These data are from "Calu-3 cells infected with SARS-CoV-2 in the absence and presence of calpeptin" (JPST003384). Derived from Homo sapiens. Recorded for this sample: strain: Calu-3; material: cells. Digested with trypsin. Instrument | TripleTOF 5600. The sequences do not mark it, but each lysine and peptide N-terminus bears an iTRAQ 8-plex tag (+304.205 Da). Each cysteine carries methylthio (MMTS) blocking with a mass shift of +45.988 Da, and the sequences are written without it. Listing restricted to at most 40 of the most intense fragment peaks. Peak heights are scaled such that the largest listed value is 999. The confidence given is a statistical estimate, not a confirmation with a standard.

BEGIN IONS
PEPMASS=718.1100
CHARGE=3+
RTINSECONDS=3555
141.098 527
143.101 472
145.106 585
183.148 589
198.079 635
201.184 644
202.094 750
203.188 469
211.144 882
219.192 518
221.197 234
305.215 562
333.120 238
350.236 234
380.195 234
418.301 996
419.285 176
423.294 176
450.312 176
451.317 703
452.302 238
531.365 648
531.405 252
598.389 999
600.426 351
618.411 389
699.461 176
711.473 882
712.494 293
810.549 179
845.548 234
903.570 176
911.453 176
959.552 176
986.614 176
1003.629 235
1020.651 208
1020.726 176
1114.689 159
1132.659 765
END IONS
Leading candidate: ILSVQGTEPLVLFK
Confidence in the match: high
Mods: only the fixed ones | Monoisotopic mass: 2151.3129 Da | Backbone bonds with an ion: 9 of 13 | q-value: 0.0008 | Source protein: Nucleolar protein 11 (NOL11, Q9H8H0)
Fragment annotation: {"y2": 598.389, "b1": 418.301, "y3": 711.473, "b8": 1132.659, "y1": 451.317, "cleaved tag": 305.215, "b3": 618.411, "b7": 1003.629, "b5": 845.548, "y4": 810.549, "b4-H2O": 699.461}